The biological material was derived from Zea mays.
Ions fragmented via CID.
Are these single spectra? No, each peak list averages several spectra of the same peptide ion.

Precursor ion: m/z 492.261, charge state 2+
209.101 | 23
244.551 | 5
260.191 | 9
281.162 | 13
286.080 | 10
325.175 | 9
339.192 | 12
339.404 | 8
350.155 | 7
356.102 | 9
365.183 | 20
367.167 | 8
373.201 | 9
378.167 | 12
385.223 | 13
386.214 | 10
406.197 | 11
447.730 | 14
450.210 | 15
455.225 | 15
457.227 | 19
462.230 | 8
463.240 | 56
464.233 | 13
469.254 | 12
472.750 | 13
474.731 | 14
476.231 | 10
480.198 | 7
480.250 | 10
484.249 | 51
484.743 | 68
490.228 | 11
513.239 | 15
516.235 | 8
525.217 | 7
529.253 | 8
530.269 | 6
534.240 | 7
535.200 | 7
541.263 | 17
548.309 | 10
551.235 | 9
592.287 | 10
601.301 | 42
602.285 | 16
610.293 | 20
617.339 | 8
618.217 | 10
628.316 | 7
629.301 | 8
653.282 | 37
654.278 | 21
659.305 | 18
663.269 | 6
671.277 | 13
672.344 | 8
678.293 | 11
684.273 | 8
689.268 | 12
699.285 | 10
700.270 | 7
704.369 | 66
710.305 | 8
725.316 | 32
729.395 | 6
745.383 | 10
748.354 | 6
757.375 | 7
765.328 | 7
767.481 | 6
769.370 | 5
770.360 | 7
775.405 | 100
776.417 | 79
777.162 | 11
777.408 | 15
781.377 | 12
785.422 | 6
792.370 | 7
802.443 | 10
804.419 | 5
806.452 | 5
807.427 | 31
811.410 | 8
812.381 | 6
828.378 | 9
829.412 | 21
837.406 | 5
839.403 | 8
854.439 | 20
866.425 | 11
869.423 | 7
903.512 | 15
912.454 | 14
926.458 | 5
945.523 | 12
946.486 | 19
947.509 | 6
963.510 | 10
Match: AHASLEDLK
Confidence in the match: confident
Alternative assignments: -
Mods: none
Molecular formula: C42H70N12O15
Theoretical neutral mass: 982.5084 Da
Explained intensity: 24%
Backbone bonds with an ion: 7 of 8
Peak assignments: b(2) = 209.101, y(2) = 260.191, b(4) = 367.167, y(8)-H2O++ = 447.730, b(5)-H2O = 462.230, b(5) = 480.250, y(5) = 617.339, y(6) = 704.369, y(7)-H2O = 757.375, y(7) = 775.405, y(7) M+1 = 776.417, y(7) M+2 = 777.408, b(8) = 837.406, y(8) = 912.454